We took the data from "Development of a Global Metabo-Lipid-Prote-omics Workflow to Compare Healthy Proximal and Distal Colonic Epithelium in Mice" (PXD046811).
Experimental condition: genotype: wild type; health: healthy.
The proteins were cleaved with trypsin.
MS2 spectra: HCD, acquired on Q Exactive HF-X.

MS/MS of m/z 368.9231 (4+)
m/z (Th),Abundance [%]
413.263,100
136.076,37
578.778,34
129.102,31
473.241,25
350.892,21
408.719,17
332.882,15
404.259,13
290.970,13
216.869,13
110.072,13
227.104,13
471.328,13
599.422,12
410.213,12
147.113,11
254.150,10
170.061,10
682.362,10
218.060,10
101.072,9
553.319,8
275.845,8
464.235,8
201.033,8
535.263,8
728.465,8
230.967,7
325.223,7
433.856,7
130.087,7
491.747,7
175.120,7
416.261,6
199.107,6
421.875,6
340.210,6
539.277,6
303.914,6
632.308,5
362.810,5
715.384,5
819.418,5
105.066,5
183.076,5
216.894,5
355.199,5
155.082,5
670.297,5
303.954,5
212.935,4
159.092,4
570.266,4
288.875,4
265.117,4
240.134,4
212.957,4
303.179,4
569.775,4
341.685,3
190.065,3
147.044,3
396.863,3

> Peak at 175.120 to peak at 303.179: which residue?
Peak-to-peak difference 128.059; matches glutamine (Q), residue mass 128.059.

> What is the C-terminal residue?
Residue: arginine (R).

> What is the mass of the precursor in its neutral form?
A neutral mass of 1471.663 Da follows from (m/z − 1.00728) × 4.

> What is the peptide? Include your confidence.
VGC[+57.0215]SSYHEHLQR
Confidence: near certain, 99%

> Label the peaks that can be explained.
immonium Q at 101.072, immonium H at 110.072, a2 at 129.102, immonium Y at 136.076, y1 at 175.120, y2 at 303.179, y5^2 at 341.685, y6^2 at 410.213, y3 at 416.261, y7^2 at 491.747, y8^2 at 535.263, y4 at 553.319, y9-H2O^2 at 569.775, y9-NH3^2 at 570.266, y9^2 at 578.778, y5 at 682.362, y6 at 819.418

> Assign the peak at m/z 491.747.
For m/z 491.747, the assignment is y7^2: the last 7 residues (YHEHLQR), charge 2+.

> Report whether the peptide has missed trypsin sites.
None.

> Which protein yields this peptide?
Mitogen-activated protein kinase kinase kinase 4 (Map3k4, O08648), residues 328 to 339; number of other genes with the same peptide: 1.

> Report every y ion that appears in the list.
y1, y2, y3, y4, y5, y6, y7, y8 and y9.